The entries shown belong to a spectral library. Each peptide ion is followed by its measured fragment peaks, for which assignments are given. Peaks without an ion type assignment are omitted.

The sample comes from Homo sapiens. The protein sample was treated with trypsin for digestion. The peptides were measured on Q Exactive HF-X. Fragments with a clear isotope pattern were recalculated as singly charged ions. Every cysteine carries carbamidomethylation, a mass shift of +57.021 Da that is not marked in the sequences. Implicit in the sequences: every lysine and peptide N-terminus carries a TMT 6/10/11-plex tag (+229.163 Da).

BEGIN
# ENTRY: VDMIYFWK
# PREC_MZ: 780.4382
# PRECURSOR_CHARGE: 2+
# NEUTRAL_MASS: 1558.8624
ProductMz,relative abundance,annotation
120.081,0.260,immonium F
136.076,0.129,immonium Y
159.092,0.118,immonium W
230.170,1.000,tag ion
301.244,0.124,a1
329.239,0.122,b1
376.276,0.480,y1
444.266,0.426,b2
562.356,0.179,y2
575.306,0.298,b3
660.397,0.051,a4
688.390,0.251,b4
709.424,0.178,y3
851.452,0.098,b5
872.486,0.060,y4
END
Confidence: 99%

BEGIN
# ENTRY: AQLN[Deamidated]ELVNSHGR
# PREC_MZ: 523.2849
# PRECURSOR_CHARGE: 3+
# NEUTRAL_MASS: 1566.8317
ProductMz,relative abundance,annotation
102.055,0.083,immonium E
110.071,0.200,immonium H
175.119,0.357,y1
230.170,1.000,tag ion
301.207,0.117,b1
429.266,0.357,b2
456.231,0.094,y4
542.351,0.160,b3
553.248,0.079,y5-NH3
570.274,0.284,y5
657.377,0.290,b4
669.343,0.162,y6
786.420,0.317,b5
END
Confidence: 99%

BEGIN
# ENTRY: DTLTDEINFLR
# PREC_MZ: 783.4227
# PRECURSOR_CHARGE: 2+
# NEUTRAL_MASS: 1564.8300
ProductMz,relative abundance,annotation
102.055,0.065,immonium E
120.081,0.212,immonium F
158.092,0.062,y1-NH3
175.119,0.398,y1
230.170,0.424,tag ion
271.177,0.062,y2-NH3
345.197,0.159,b1
418.247,0.067,a2
446.246,0.097,b2
532.288,0.052,y4-NH3
559.330,0.096,b3
660.378,0.068,b4
662.399,0.101,y5
775.406,0.253,b5
791.441,0.252,y6
1007.515,0.071,y8
1017.532,0.070,b7
1131.574,0.125,b8
1221.647,0.148,y10
1565.840,1.000,precursor
END
Confidence: 99%